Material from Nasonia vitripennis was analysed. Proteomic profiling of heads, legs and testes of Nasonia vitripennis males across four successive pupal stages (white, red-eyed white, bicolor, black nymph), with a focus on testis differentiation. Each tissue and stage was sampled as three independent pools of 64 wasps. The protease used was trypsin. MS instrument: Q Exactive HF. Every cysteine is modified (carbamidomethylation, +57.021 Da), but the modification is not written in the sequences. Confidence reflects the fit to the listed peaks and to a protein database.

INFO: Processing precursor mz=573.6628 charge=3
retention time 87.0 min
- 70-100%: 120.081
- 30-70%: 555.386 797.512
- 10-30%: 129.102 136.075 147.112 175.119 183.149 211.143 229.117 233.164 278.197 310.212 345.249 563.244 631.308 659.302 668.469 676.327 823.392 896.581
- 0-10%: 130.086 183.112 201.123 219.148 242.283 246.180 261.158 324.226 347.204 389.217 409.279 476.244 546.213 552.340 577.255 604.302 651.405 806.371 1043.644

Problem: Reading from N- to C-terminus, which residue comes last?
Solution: Lysine [K].

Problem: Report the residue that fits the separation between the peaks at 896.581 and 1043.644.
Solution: Observed 147.063, residue mass 147.068, matched to phenylalanine (F).

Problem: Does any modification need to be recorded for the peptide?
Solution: No reportable modification.

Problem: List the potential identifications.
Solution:
* VGYENLFVELPIVVK [high, 99%]

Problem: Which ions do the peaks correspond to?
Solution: 120.081 (immonium F); 129.102 (a2); 130.086 (y1-NH3); 136.075 (immonium Y); 147.112 (y1); 183.149 (internal LP-CO); 201.123 (internal VE-CO); 211.143 (internal LP); 229.117 (internal VE); 233.164 (internal LF-CO); 246.180 (y2); 261.158 (internal LF); 278.197 (y5++); 310.212 (internal PIV); 324.226 (internal LPI); 345.249 (y3); 409.279 (internal PIVV); 546.213 (b5-NH3); 555.386 (y5); 563.244 (b5); 659.302 (b6-NH3); 668.469 (y6); 676.327 (b6); 797.512 (y7); 806.371 (b7-NH3); 823.392 (b7); 896.581 (y8); 1043.644 (y9)

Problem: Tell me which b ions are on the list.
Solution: b5, b6 and b7.

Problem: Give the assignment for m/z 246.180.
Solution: The peak at m/z 246.180 belongs to y2, i.e. the last 2 residues (VK), charge 1+.